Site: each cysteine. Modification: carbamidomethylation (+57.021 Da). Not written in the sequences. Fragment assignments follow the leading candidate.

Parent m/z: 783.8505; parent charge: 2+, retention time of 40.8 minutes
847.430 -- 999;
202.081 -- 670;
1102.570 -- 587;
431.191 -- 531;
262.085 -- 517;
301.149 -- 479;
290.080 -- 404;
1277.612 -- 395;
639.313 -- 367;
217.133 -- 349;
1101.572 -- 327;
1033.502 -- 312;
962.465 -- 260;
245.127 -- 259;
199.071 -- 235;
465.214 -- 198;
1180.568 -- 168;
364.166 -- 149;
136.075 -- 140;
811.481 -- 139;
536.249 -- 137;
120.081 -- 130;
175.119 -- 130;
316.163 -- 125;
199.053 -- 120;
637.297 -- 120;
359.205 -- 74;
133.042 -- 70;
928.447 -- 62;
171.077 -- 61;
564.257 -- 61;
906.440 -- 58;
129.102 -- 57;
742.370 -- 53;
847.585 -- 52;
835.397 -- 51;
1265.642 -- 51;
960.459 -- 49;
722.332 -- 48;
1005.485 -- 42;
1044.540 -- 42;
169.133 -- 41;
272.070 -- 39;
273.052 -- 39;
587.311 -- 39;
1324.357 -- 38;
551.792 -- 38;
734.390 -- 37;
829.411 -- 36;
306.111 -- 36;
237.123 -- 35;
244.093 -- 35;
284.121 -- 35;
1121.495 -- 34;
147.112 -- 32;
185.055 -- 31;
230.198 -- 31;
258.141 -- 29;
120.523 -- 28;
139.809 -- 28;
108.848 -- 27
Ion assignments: 147.112 = y1 +K, 364.166 = y3 +CG, 465.214 = y4 +T, 536.249 = y5 +A, 637.297 = y6 +T, 847.430 = y8 +PL, 962.465 = y9 +D, 1033.502 = y10 +A, 1180.568 = y11 +F, 1277.612 = y12 +P, 639.313 = y12^2, 290.080 = b2 +CE, 129.102 = y1-18, 829.411 = y8-18, 272.070 = b2-18, 133.042 = a1, 262.085 = a2, 217.133 = int. PF-28, 245.127 = int. PF, 316.163 = int. PFA, 431.191 = int. PFAD, 120.081 = immonium F
Best match: CEPFADPLTATCGK (0.99)
Precursor error: +0.7 ppm | Intensity explained: 58% | Bond coverage: 10 of 13 | Protein match: Rhoptry neck protein RON6 (TGGT1_297960B, S7UJX5) | Protein's organism: Toxoplasma gondii

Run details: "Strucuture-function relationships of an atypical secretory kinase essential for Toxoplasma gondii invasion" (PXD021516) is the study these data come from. Sample species: Toxoplasma gondii GT1. Enzymatic digestion was performed using trypsin. MS instrument: Q Exactive Plus.